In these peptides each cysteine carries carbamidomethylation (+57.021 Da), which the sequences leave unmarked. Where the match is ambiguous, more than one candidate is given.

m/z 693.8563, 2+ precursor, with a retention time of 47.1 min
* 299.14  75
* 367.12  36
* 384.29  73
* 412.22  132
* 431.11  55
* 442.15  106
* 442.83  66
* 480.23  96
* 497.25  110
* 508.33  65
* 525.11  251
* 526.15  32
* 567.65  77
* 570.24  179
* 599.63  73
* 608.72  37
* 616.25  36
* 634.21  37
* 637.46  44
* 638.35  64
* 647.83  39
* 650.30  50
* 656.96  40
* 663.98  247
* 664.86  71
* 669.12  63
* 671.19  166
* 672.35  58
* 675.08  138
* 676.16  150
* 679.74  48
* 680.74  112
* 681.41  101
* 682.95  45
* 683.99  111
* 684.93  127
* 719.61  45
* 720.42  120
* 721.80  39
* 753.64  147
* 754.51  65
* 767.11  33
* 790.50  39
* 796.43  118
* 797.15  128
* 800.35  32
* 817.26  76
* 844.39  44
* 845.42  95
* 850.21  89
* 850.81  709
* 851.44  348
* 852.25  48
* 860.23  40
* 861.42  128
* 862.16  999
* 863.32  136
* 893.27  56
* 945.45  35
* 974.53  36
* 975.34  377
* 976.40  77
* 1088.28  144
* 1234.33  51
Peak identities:
b(3): 299.14
a(4): 384.29
b(4): 412.22
y(3): 442.15
a(5): 497.25
b(5)-NH3: 508.33
b(5): 525.11
b(5) M+1: 526.15
y(4): 570.24
y(9)++: 608.72
b(6)-NH3: 671.19
b(6)-NH3 M+1: 672.35
p-H2O++: 684.93
b(7)-NH3: 800.35
b(7): 817.26
y(6)-H2O: 844.39
y(6): 862.16
y(6) M+1: 863.32
b(8): 945.45
y(7): 975.34
y(7) M+1: 976.40
y(8) or b(9)-NH3: 1088.28
b(10): 1234.33
Candidates, best first:
* LGQLIYEQCEK(+6) (prob. 99%)
Modified residues: a heavy SILAC label on K11 | Share of listed intensity explained: 45% | From protein: Mixed lineage kinase domain-like protein (Mlkl, Q9D2Y4) | Location: 10-20 | Species: Mus musculus | Order taken from the database: L1-G2, Y6-E7, C9-E10

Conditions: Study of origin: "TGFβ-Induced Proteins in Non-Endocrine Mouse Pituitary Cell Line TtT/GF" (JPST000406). Origin (species): Mus musculus. Conditions of this sample: strain: TtT/GF; material: cultured cells; silac mix: vehicle (light) and SB431542 TGFβ receptor I inhibitor (heavy); fraction: fraction 5. Protease used: trypsin. Spectrometer: LTQ Orbitrap. The fragment scans are low resolution (about ±0.5 m/z).